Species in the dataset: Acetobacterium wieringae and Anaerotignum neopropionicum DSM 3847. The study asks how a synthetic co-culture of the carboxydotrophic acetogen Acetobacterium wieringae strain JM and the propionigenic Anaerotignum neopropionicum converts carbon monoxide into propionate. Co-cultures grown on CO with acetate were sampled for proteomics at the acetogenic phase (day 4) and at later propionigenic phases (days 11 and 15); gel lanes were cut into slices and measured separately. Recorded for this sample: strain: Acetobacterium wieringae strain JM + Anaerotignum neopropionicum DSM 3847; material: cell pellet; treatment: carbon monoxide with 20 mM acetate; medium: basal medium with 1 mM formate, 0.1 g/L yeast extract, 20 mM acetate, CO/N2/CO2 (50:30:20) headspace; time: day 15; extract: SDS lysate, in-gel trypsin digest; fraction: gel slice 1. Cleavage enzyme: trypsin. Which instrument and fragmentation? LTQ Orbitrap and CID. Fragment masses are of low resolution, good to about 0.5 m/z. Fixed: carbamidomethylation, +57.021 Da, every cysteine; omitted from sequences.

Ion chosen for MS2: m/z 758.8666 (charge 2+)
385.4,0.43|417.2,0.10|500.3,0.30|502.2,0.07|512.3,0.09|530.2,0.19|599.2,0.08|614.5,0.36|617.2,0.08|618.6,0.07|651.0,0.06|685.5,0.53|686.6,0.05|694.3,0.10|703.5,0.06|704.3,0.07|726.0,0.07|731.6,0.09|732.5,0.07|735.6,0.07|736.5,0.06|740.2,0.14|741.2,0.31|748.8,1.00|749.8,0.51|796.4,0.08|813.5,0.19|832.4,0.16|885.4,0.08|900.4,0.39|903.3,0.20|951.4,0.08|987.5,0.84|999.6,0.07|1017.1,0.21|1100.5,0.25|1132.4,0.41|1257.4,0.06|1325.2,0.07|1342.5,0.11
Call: ASEEISSQANDPIR
Confidence in the match: very strong, 99%
Formula: C61H101N19O26
Calculated monoisotopic mass: 1515.7165 Da
Explained intensity: 63%
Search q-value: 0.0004
Protein: Cellulosome-anchoring protein (ancA_4, A0A136WF80)
Position in protein: 1265-1278
Taxon: Anaerotignum neopropionicum
Precursor neutral mass: 1515.719 Da
Order not shown by the fragments: A1-E4, P12-I13
Identified fragments:
- y3, 385.4
- y4, 500.3
- y5, 614.5
- y6, 685.5
- y7, 813.5
- y8, 900.4
- y9, 987.5
- y10, 1100.5
- b4, 417.2
- b5, 530.2
- b6, 617.2
- b7, 704.3
- b8, 832.4
- b9, 903.3
- b11, 1132.4
- b13, 1342.5
- y7-NH3, 796.4
- b5-H2O, 512.3
- b6-H2O, 599.2
- b9-H2O, 885.4
- b10-H2O, 999.6
- a5, 502.2
- y6 13C, 686.6